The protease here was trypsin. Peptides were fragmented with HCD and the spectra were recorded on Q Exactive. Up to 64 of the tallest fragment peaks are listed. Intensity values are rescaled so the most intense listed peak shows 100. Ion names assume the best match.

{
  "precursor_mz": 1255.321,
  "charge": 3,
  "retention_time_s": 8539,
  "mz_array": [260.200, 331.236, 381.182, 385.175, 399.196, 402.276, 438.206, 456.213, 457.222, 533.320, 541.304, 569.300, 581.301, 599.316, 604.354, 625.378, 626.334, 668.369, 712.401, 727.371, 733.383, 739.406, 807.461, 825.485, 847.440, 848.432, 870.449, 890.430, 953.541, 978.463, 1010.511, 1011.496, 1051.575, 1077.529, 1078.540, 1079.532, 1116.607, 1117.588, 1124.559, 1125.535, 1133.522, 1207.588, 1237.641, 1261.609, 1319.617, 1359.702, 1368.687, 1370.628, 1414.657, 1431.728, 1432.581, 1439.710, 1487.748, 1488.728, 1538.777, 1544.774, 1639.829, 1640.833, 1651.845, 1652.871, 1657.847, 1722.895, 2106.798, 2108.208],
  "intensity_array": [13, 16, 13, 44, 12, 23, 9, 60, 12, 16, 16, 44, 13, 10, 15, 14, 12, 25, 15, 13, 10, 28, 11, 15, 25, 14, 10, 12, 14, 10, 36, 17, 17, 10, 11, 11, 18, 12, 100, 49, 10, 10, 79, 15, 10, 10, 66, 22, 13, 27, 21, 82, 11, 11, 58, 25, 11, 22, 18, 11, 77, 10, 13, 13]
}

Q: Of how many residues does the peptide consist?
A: It has 35 residues.

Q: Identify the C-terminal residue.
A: Lysine, written K.

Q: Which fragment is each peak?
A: y10+ at 1124.56; y13+ at 1439.71; y11+ at 1237.64; b15+ at 1657.85; y12+ at 1368.69; internal PTGEA at 456.21; y14+ at 1538.78; internal PTGEAI at 569.30; internal PTGE at 385.18; y9+ at 1010.51; y8+ at 847.44; b14+ at 1544.77; y4+ at 402.28; b15-NH3+ at 1640.83; y15+ at 1651.85; b10+ at 1116.61; y5+ at 533.32; y3+ at 331.24; b8+ at 825.49; b7+ at 712.40; y6+ at 604.35; b9+ at 953.54; y2+ at 260.20; b13+ at 1487.75; b15-H2O+ at 1639.83; b8-H2O+ at 807.46; y7+ at 733.38; b12+ at 1359.70; y16+ at 1722.90

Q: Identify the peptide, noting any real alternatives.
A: IIPDSVSIQYNEQGLPTGEAIVAMINYNEAMAAIK
Probability: 99%

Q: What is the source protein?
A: RNA-binding protein 12B (RBM12B, Q8IXT5), residues 950 to 984.